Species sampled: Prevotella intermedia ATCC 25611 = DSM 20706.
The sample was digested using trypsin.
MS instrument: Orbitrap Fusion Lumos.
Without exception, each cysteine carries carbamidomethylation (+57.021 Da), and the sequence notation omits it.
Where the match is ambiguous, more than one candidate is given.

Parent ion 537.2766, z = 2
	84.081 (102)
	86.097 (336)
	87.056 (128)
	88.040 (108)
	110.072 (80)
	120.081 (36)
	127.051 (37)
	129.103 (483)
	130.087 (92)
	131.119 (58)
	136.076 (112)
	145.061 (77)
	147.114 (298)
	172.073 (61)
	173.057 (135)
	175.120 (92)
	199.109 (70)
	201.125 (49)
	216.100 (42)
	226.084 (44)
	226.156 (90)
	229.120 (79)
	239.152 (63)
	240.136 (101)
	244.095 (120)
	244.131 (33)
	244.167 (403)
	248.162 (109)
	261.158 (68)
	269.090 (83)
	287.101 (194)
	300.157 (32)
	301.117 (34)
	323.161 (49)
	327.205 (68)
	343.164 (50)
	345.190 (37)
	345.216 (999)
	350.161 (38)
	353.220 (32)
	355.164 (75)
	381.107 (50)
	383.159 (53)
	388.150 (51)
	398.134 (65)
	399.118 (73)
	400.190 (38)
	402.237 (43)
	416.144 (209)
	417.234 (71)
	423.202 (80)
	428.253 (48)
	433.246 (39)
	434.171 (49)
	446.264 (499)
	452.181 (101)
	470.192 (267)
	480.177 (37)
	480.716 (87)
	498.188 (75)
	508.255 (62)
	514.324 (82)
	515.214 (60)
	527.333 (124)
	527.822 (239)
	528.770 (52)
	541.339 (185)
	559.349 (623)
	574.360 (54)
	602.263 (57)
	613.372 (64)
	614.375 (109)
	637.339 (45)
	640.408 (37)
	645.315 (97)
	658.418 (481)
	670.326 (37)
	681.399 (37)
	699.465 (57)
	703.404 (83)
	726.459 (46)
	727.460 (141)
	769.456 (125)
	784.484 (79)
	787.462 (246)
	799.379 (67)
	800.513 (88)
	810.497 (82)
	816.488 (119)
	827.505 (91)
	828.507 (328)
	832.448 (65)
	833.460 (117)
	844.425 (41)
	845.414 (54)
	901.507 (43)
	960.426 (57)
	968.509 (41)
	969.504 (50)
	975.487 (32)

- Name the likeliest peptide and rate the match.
  DGNEVLTPTK [very high, 99%]

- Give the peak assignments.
  imm(K-NH3) 84.081 | imm(L/I) 86.097 | imm(N) 87.056 | a1 88.040 | y1-H2O 129.103 | y1-NH3 130.087 | a2 145.061 | y1 147.114 | int GN 172.073 | b2 173.057 | int TP 199.109 | int EV-CO 201.125 | int NE-CO 216.100 | int NE-H2O 226.084 | int EV 229.120 | int NE 244.095 | y2 248.162 | b3-H2O 269.090 | b3 287.101 | int TPT 300.157 | int GNE 301.117 | y3-H2O 327.205 | int NEV 343.164 | y3 345.216 | a4 388.150 | b4-H2O 398.134 | b4-NH3 399.118 | b4 416.144 | y4-H2O 428.253 | y4 446.264 | b5-NH3 498.188 | b5 515.214 | parent-NH3^2+ 528.770 | y5-H2O 541.339 | y5 559.349 | y6-H2O 640.408 | y6 658.418 | y7-H2O 769.456 | y7 787.462 | y8 901.507

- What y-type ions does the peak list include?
  y1, y2, y3, y4, y5, y6, y7 and y8.